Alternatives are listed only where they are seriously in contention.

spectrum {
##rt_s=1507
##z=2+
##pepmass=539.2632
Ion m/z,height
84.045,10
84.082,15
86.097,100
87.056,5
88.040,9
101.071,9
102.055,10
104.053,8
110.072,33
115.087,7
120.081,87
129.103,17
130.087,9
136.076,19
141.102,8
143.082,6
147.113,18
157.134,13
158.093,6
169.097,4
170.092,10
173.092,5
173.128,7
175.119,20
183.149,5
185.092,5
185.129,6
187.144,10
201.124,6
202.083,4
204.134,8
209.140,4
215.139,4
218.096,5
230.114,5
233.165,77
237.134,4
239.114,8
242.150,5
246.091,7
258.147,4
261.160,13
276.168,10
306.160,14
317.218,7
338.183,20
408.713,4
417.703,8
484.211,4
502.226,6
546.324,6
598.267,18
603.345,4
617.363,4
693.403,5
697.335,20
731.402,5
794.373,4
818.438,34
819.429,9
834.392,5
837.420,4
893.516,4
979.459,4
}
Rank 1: AATHVYEMR (probable)
Mods: none | Molecular formula: C46H72N14O14S | Calculated monoisotopic mass: 1076.5073 Da | Precursor error: +4.2 ppm | Share of listed intensity explained: 25% | Cleavages seen: 6 of 8 | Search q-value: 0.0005 | Precursor neutral mass: 1076.512 Da | Residues whose order the peaks leave open: Y6-E7
Peak labels:
84.05 imm(E-H2O)
102.06 imm(E)
104.05 imm(M)
110.07 imm(H)
115.09 a2
136.08 imm(Y)
143.08 b2
158.09 y1-NH3
175.12 y1
306.16 y2
338.18 int(THV)
417.70 y6²⁺
598.27 y4
697.34 y5
834.39 y6

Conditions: The protease used was trypsin. Fragment ions were generated by HCD.